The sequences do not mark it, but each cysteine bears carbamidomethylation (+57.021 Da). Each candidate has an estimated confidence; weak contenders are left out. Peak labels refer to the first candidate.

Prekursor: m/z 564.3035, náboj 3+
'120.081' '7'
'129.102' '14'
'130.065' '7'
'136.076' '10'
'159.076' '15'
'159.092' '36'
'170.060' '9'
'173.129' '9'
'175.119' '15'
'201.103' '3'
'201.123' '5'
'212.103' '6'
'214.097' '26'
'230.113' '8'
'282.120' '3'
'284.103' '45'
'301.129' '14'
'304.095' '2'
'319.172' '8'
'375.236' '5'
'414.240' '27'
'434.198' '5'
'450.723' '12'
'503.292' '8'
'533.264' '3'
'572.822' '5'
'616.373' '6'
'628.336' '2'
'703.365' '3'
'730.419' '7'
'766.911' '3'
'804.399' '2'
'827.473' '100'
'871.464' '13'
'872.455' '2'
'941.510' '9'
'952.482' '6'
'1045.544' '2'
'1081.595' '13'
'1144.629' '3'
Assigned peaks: y1 +R (175.119), y3 +GS (319.172), y4 +D (434.198), y5 +V (533.264), y7 +GL (703.365), y9 +PA (871.464), y11 +PL (1081.595), y16 2+ (766.911), b2 +TG (159.076), b3 +A (230.113), b12 (1045.544), y6-H2O (628.336), b3-H2O (212.103)
Candidates:
1. TGAVSGHPLPAGLVDGSR (prob. 0.90)
Monoisotopic mass: 1689.8798 Da
Precursor error: +5.2 ppm
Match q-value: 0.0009
Source protein: Phosphoribosylaminoimidazole-succinocarboxamide synthase (purC, Q0RB96)
Taxon: Frankia alni
Order not fixed by the main ion series: T1-G2, V4-H7, P8-L9, P10-A11, G16-S17

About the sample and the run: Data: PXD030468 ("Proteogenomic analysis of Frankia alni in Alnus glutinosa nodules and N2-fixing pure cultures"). Sample organism: Frankia alni. Conditions of this sample: strain: ACN14a. Peptides were produced with trypsin as the protease. Measurements were performed with Q Exactive HF as the instrument.